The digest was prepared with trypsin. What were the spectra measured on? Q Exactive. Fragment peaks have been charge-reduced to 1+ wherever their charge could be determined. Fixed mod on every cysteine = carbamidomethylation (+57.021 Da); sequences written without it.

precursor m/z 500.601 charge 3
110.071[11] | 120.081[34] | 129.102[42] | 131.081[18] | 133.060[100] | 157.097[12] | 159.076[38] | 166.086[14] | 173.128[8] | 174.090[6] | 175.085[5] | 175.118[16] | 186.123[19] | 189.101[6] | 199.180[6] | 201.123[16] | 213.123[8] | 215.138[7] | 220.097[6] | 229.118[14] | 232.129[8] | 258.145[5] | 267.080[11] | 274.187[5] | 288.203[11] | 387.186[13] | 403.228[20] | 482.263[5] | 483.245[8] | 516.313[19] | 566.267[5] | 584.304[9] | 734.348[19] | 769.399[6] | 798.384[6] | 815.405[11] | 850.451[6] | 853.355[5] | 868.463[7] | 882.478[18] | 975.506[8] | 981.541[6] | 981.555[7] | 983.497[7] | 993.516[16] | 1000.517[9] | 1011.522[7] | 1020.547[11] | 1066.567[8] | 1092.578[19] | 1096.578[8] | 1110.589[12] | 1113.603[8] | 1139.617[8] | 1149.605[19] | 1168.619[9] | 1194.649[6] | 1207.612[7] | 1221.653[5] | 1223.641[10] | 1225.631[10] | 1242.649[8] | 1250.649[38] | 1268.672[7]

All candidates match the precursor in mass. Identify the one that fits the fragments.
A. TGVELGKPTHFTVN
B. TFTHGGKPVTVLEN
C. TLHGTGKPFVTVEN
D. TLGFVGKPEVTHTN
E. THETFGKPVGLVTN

A fits best.

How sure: very high
Fragment assignments: 110.071 -> imm(H), 120.081 -> imm(F), 129.102 -> internal-GV-CO, 131.081 -> a2, 133.060 -> y1, 157.097 -> internal-GV, 159.076 -> b2, 173.128 -> internal-TV-CO, 186.123 -> internal-GK, 201.123 -> internal-TV, 229.118 -> internal-VE, 232.129 -> y2, 258.145 -> b3, 387.186 -> b4, 482.263 -> b5-H2O, 584.304 -> b11^2, 798.384 -> y7-NH3, 815.405 -> y7, 983.497 -> y9-NH3, 1000.517 -> y9, 1020.547 -> b10, 1096.578 -> y10-NH3, 1113.603 -> y10, 1149.605 -> b11-H2O, 1225.631 -> y11-NH3, 1242.649 -> y11, 1250.649 -> b12-H2O, 1268.672 -> b12